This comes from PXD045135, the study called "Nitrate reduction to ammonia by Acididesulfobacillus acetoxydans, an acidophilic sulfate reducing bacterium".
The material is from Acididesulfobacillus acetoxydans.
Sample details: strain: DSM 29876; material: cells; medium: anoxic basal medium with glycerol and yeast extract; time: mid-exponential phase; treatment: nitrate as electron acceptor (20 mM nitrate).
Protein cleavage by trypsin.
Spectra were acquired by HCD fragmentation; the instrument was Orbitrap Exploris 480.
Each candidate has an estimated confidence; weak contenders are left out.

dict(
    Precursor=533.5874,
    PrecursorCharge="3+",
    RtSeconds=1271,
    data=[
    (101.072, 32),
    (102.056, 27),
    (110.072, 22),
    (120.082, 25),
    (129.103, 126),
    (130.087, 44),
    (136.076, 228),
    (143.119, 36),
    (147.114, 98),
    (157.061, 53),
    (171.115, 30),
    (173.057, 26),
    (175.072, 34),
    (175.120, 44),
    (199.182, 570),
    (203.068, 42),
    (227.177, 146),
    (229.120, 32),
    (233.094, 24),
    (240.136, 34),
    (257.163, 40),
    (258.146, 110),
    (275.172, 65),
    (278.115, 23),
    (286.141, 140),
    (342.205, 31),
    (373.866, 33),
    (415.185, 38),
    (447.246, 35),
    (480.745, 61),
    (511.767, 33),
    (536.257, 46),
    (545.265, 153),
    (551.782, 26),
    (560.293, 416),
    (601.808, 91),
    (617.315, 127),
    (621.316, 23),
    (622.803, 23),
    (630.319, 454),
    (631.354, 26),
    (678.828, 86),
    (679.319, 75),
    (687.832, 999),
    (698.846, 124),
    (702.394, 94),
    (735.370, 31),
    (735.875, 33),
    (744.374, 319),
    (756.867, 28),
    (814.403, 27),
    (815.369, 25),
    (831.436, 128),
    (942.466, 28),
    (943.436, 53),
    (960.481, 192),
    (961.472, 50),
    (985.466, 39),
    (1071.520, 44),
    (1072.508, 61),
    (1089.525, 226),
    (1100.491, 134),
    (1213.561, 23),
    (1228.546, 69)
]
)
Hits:
* SDYNPEMVANFRR (confidence 0.99)
Modifications: none
Molecular formula: C68H103N21O22S
Calculated mass: 1597.7307 Da
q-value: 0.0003
From protein: Oligoendopeptidase F (DEACI_1068, A0A8S0Y288)
Protein's organism: Acididesulfobacillus acetoxydans
Neutral mass: 1597.740 Da
Peaks accounted for: 102.056 [imm E], 120.082 [imm F], 136.076 [imm Y], 175.072 [a2], 175.120 [y1], 203.068 [b2], 447.246 [y7++], 511.767 [y8++], 551.782 [y9-NH3++], 560.293 [y9++], 617.315 [y10++], 698.846 [y11++]
Probably co-isolated: LLDGLEEEARAEQK (3+), giving 147.114 [y1], 227.177 [b2], 275.172 [y2], 342.205 [b3], 631.354 [y5], 702.394 [y6], 831.436 [y7], 960.481 [y8], 1089.525 [y9]